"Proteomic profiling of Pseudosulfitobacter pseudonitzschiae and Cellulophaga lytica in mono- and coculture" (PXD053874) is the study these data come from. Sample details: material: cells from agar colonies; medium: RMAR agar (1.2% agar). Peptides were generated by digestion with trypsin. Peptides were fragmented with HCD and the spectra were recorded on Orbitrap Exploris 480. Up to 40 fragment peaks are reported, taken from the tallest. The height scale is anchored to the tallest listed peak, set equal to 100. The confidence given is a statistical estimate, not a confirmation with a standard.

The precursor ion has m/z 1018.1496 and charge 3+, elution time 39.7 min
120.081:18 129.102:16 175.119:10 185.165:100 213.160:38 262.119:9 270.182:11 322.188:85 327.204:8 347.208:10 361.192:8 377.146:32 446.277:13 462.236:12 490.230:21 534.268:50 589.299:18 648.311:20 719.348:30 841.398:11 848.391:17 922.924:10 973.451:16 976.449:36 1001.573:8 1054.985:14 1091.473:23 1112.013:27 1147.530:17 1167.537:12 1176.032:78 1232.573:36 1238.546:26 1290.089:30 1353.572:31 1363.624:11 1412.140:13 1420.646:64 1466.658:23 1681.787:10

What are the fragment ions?
175.119 (y1), 322.188 (y2), 534.268 (y4), 648.311 (y5), 719.348 (y6), 848.391 (y7), 976.449 (y8), 1091.473 (y9), 1238.546 (y10), 1353.572 (y11), 1466.658 (y12), 1681.787 (y14), 841.398 (y14^2), 922.924 (y15^2), 973.451 (y16^2), 1054.985 (y17^2), 1112.013 (y18^2), 1147.530 (y19^2), 1176.032 (y20^2), 1232.573 (y21^2), 1290.089 (y22^2), 1363.624 (y23^2), 1420.646 (y25^2), 213.160 (b2), 270.182 (b3), 327.204 (b4), 589.299 (b6), 1412.140 (y25-17^2), 185.165 (a2), 262.119 (int(GGF)), 377.146 (int(GGFD)), 120.081 (Imm-F)

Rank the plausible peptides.
VLGGFDLGANYTYSKLDFDQEANPDFR
Confidence: firm, 99%